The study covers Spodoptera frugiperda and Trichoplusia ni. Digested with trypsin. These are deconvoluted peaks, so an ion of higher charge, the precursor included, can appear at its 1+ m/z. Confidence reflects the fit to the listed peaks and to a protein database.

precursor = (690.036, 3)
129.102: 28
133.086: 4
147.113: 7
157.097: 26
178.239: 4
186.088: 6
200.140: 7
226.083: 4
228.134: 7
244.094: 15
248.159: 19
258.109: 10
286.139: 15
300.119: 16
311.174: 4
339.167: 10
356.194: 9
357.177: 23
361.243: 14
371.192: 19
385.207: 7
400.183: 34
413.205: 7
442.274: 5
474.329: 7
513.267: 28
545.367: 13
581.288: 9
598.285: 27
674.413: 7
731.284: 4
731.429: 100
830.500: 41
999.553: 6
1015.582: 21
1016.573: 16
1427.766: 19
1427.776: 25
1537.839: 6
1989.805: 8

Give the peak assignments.
147.113,y1
248.159,y2
361.243,y3
474.329,y4
545.367,y5
674.413,y6
731.429,y7
830.500,y8
1015.582,y10
1427.776,y14
157.097,b1
286.139,b2
400.183,b3
513.267,b4
129.102,a1
186.088,internal-GQ
200.140,internal-NL-CO
226.083,internal-EN-H2O
228.134,internal-NL
244.094,internal-EN
258.109,internal-GEA
300.119,internal-PSD
339.167,internal-ENL-H2O
356.194,internal-NLQ
357.177,internal-ENL
371.192,internal-GEAI
413.205,internal-PSDL
598.285,internal-PSDLGQ

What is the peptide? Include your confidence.
[Carbamyl]-LENLQPSDLGQVGEAIITK (very likely, 90%)

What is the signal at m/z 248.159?
m/z 248.159 is labelled y2, which refers to the last 2 residues (TK), charge 1+.